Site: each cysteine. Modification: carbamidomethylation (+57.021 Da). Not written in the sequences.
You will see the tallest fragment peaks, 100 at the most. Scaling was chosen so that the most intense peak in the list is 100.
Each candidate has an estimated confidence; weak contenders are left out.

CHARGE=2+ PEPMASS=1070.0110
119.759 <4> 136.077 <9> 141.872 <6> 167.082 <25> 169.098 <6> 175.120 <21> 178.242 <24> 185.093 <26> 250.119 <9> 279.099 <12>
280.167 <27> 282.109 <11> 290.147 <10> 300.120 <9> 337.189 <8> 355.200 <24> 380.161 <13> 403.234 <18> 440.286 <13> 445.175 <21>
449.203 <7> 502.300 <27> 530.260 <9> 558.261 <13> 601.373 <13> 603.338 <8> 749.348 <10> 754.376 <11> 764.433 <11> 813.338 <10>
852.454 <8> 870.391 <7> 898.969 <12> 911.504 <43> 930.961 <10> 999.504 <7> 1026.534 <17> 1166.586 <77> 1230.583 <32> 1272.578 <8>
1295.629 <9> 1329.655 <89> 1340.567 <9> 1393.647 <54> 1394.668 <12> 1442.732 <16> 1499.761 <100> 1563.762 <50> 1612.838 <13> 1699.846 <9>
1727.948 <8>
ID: YDPSIGIYGM[Oxidation]DFYVVLDR (confidence 0.99)
Mods: oxidation on M10
Elemental formula: C99H143N21O30S
Theoretical neutral mass: 2138.0030 Da
Mass error: +2.1 ppm
Backbone bonds with an ion: 12 of 17
Protein: Large ribosomal subunit protein uL5B (rpl-11.2, Q19162)
Protein's organism: Caenorhabditis elegans
Precursor neutral mass: 2138.007 Da
Fragment annotation: y1 175.12, y2 290.15, y3 403.23, y4 502.30, y5 601.37, y6 764.43, y7 911.50, y8 1026.53, y10 1230.58, y11 1393.65, y13 1563.76, y16(2+) 930.96, b2 279.10, y10-CH4SO 1166.59, y11-CH4SO 1329.66, y12-CH4SO 1442.73, y13-CH4SO 1499.76, y14-CH4SO 1612.84, y16-CH4SO(2+) 898.97, b4-H2O 445.18, b5-H2O 558.26, internal DPS-H2O 282.11, internal DPS 300.12, internal PSIG 355.20, Imm-Y 136.08

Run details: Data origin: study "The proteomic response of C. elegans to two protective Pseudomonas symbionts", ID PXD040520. Source organism: Caenorhabditis elegans. Sample conditions: material: whole body; genotype: wild type; treatment: Pseudomonas lurida MYb11; time: 12 h post L4 (young adult); medium: peptone-free medium plates. The protease here was trypsin. How were the spectra acquired? On Orbitrap Fusion Lumos, using HCD.